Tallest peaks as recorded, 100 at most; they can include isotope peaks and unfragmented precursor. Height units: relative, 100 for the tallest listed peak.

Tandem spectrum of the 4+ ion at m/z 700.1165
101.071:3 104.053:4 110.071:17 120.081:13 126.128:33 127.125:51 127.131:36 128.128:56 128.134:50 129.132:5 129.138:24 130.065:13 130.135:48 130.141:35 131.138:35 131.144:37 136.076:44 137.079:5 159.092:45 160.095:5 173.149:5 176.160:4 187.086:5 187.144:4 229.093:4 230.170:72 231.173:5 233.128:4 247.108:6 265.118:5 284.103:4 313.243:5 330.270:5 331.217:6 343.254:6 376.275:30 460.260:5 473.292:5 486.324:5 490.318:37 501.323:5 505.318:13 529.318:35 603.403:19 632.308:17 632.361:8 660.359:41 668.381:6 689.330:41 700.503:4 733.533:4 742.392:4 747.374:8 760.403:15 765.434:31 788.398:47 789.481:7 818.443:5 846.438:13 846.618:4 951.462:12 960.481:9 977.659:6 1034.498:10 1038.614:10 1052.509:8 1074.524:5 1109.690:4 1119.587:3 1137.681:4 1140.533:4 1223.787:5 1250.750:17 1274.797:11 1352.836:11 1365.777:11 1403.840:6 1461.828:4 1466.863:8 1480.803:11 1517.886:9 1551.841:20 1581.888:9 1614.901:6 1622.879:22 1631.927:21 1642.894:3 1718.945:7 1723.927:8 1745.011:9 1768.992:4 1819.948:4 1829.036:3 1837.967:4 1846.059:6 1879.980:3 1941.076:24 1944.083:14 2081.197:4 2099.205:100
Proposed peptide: (tmt)-LGEMWNNTAADDK(tmt)QPYEK(tmt)
Estimated confidence: near certain, 99%
Other possibilities: none
Modified residues: a TMT 6/10/11-plex tag on the N-terminus, a TMT 6/10/11-plex tag on K13 and a TMT 6/10/11-plex tag on K18; Formula: C115[13C]12H196N27[15N]3O38S; Theoretical neutral mass: 2796.4361 Da; Intensity explained: 58%; Cleavages seen: 15 of 17; Source protein: High mobility group protein B1 (HMGB1, P09429); Species: Homo sapiens; Observed mass: 2796.437 Da
Interpreted peaks: y1 376.275, y2 505.318, y3 668.381, y4 765.434, y6 1250.750, y7 1365.777, y8 1480.803, y9 1551.841, y10 1622.879, y11 1723.927, y12 1837.967, b1 343.254, b3 529.318, b4 660.359, b5 846.438, b6 960.481, b7 1074.524, y12-H2O 1819.948, a3 501.323, a4 632.361, a5 818.443, immonium Q 101.071, immonium M 104.053, immonium Y 136.076, immonium W 159.092, whole tag 230.170, tag reporter 126.128, tag reporter 127.125, tag reporter 127.131, tag reporter 128.128, tag reporter 128.134, tag reporter 129.132, tag reporter 129.138, tag reporter 130.135, tag reporter 130.141, tag reporter 131.138, tag reporter 131.144, immonium Y 13C 137.079, immonium W 13C 160.095, whole tag 13C 231.173

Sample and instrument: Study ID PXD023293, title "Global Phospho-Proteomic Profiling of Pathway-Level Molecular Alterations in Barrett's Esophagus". The sample was taken from Homo sapiens. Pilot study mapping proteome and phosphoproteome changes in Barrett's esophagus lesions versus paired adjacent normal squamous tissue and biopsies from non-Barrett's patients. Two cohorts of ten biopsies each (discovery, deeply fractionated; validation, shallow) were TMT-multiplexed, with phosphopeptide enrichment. Protein digestion was performed with trypsin. Acquisition instrument: Q Exactive HF-X. These are deconvoluted peaks, so an ion of higher charge, the precursor included, can appear at its 1+ m/z.